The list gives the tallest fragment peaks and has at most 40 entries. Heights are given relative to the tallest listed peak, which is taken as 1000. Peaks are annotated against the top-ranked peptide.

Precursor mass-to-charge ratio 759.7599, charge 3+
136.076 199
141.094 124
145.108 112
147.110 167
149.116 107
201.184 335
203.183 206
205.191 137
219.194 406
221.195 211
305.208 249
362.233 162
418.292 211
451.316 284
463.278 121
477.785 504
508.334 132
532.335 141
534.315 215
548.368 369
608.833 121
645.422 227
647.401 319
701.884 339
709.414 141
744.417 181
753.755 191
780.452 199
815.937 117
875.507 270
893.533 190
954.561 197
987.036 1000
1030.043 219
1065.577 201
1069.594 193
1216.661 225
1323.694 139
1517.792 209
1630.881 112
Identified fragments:
451.316: y1
548.368: y2
954.561: y5
477.785: y5++
1069.594: y6
1216.661: y7
608.833: y7++
701.884: y9++
1517.792: y10
1630.881: y11
815.937: y11++
362.233: b1
463.278: b2
534.315: b3
647.401: b4
875.507: b6
1323.694: b10
753.755: precursor-H2O+++
136.076: immonium Y
Peptide: (+304.21)-GTAIIDSVFDSYRPK(+304.21)
Confidence: near certain, 99%
Next best: -
Modified residues: an iTRAQ 8-plex tag on the N-terminus and an iTRAQ 8-plex tag on K15; Calculated monoisotopic mass: 2276.2626 Da; Intensity explained: 47%; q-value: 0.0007; Source protein: Tr-type G domain-containing protein (PHATRDRAFT_23444, B7GBQ5); Residues: 535-549; Species: Phaeodactylum tricornutum; Neutral mass: 2276.258 Da; Residues the ladder does not order: S7-V8, S11-R13

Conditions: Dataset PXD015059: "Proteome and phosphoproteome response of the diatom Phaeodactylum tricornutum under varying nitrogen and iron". Species of origin: Phaeodactylum tricornutum. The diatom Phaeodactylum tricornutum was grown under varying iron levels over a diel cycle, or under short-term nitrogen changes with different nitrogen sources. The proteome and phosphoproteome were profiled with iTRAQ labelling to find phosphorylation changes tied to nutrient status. The sample: material: cells. The proteins had been digested by trypsin. Spectra from LTQ Orbitrap Velos.